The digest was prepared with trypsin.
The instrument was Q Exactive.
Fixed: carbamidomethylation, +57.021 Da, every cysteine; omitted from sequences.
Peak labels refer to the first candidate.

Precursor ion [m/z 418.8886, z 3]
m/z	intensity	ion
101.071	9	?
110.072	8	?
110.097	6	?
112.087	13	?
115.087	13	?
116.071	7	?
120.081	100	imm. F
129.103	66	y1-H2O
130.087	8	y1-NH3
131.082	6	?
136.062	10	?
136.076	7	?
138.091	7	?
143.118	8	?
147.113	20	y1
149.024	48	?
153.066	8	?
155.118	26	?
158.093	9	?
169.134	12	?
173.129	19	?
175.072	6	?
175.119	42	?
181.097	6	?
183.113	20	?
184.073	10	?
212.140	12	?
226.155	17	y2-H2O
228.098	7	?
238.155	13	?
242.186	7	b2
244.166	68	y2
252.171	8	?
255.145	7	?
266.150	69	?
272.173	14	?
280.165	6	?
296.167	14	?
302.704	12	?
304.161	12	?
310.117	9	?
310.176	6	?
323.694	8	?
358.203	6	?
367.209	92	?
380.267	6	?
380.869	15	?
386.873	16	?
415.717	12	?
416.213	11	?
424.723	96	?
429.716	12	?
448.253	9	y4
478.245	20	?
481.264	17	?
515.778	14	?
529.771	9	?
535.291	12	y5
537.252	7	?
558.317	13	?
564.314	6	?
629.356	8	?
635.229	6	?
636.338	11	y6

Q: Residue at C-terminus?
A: Lysine (K).

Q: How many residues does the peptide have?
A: The peptide has 11 residues.

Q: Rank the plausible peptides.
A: IKT(+79.97)PVTSGFPK (confidence 95%)

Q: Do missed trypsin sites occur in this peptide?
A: missed=1; after K2.

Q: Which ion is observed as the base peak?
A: At m/z 120.081 the ion is imm. F, which denotes the immonium ion of phenylalanine.

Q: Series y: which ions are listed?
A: y1, y2, y4, y5 and y6.

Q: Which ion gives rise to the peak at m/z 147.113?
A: The identity of the m/z 147.113 peak is y1: the last residue (K), charge 1+.